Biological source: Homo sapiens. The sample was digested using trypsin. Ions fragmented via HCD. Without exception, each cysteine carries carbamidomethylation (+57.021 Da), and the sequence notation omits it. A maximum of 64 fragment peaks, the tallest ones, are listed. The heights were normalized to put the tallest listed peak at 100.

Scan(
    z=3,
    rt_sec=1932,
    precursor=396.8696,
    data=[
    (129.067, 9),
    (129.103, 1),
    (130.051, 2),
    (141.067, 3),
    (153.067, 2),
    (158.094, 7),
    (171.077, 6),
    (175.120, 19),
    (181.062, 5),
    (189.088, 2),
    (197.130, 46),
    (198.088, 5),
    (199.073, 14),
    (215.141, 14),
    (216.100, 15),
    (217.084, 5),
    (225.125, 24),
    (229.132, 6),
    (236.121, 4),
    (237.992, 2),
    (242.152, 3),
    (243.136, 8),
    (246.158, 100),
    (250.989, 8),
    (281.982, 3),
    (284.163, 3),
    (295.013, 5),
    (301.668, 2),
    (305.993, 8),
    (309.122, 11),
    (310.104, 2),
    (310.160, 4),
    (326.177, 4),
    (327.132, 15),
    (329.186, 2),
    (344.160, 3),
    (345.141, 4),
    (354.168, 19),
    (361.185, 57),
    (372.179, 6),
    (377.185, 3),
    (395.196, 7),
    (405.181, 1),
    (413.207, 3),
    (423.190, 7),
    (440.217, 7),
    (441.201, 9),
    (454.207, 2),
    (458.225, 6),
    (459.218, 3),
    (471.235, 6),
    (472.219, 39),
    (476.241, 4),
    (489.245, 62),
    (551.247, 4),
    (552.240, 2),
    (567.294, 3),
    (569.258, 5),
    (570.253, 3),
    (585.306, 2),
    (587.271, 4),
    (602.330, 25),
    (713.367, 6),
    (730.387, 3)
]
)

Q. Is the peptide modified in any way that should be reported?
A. No reportable modification.

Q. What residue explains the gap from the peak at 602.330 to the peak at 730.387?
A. Peak-to-peak difference 128.057; matches glutamine (Q), residue mass 128.059.

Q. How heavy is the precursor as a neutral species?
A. The calculation (m/z − 1.00728) × 3 returns 1187.587 Da.

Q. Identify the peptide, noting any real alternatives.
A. ELESQLQDAR
Match probability: 99%

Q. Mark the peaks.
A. 158.094 (y1-17); 175.120 (y1); 189.088 (int. ES-28); 198.088 (int. SQ-18); 199.073 (int. ES-18); 215.141 (a2); 216.100 (int. SQ); 217.084 (int. ES); 225.125 (b2-18); 229.132 (y2-17); 236.121 (y4-18^2); 242.152 (int. QL); 243.136 (b2); 246.158 (y2); 301.668 (y5^2); 327.132 (int. ESQ-18); 329.186 (int. SQL); 344.160 (y3-17); 345.141 (int. ESQ); 354.168 (b3-18); 361.185 (y3); 372.179 (b3); 441.201 (b4-18); 458.225 (int. LESQ); 471.235 (y4-18); 472.219 (y4-17); 489.245 (y4); 569.258 (b5-18); 585.306 (y5-17); 587.271 (b5); 602.330 (y5); 713.367 (y6-17); 730.387 (y6)